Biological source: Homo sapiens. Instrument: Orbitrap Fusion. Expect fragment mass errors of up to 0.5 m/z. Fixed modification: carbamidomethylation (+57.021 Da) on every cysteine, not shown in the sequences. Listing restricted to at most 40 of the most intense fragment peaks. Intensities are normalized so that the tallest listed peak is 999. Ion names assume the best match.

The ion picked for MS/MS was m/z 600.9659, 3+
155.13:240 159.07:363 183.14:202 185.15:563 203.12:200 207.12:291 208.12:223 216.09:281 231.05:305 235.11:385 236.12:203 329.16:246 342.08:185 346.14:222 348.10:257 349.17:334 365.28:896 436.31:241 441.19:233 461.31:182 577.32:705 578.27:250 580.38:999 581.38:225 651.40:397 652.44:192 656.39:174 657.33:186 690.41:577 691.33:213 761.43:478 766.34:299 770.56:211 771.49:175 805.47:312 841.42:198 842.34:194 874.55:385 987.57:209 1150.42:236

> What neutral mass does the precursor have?
M = (m/z − 1.00728) × 3 = 1799.876 Da.

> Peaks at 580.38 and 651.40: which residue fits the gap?
Observed 71.02, residue mass 71.04, matched to alanine (A).

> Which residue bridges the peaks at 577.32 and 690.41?
The gap equals 113.09 and corresponds to leucine or isoleucine (L/I), which has a residue mass of 113.08.

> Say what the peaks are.
155.13: y1 +K[Label:13C(6)15N(2)]; 365.28: y3 +PL; 183.14: y3++; 436.31: y4 +A; 580.38: y6 +GS; 651.40: y7 +A; 766.34: y8 +D; 441.19: y9++ +D; 577.32: b5; 690.41: b6 +L; 805.47: b7 +D; 1150.42: b10 +DDD; 216.09: b2-H2O; 346.14: b3-NH3 or b6++; 578.27: b5 isotope; 581.38: y6 isotope; 652.44: y7 isotope; 691.33: b6 isotope

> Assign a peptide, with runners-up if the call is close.
K[Label:13C(6)15N(2)]PEDVLDDDDAGSAPLK[Label:13C(6)15N(2)] [0.99]